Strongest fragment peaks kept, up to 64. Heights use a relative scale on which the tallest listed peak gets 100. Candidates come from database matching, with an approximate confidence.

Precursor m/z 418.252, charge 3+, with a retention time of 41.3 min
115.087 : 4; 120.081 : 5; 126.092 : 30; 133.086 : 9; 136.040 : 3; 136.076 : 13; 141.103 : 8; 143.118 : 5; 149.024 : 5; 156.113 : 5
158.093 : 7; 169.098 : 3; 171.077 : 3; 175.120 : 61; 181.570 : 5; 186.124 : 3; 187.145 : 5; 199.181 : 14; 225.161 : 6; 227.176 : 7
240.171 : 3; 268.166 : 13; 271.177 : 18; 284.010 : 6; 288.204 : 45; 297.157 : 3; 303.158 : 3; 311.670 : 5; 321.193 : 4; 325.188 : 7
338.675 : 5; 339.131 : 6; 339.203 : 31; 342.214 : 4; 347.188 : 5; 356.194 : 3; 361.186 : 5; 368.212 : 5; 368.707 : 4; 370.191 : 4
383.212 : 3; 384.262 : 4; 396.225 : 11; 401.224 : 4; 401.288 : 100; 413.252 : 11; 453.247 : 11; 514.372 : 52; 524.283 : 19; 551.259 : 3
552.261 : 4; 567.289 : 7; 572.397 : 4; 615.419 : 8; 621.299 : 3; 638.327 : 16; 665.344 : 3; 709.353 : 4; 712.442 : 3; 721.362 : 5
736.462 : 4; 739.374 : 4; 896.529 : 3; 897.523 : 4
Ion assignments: 126.092 = imm(K(ac)-NH3), 141.103 = a2, 143.118 = imm(K(ac)), 158.093 = y1-NH3, 169.098 = b2, 175.120 = y1, 199.181 = LI-CO internal, 227.176 = LI internal, 240.171 = PK[+42.0106]-CO internal, 268.166 = PK[+42.0106] internal, 271.177 = y2-NH3, 288.204 = y2, 321.193 = b3-H2O, 325.188 = PK[+42.0106]G internal, 339.203 = b3, 356.194 = K[+42.0106]GQ internal, 361.186 = b7-H2O^2, 370.191 = b7^2, 384.262 = y3-NH3, 396.225 = b4, 401.288 = y3, 453.247 = PK[+42.0106]GQ internal, 514.372 = y4, 524.283 = b5, 567.289 = PK[+42.0106]GQN internal, 615.419 = y5, 621.299 = b6-NH3, 638.327 = b6, 712.442 = y6-NH3, 721.362 = b7-H2O, 739.374 = b7, 896.529 = y8-H2O, 897.523 = y8-NH3
Candidate: APK[+42.0106]GQNTLILR
Posterior probability: 0.60
Next best: [+42.0106]-APKGQNTLILR (0.35)
Positional isomers that this scan does not fully resolve.
Precursor neutral mass: 1251.734 Da

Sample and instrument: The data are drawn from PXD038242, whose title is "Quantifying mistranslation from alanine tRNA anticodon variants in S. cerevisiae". Material from Saccharomyces cerevisiae was analysed. The sample: material: cells; medium: medium lacking leucine and uracil. The proteins had been digested by trypsin. Acquired on Orbitrap Eclipse with HCD.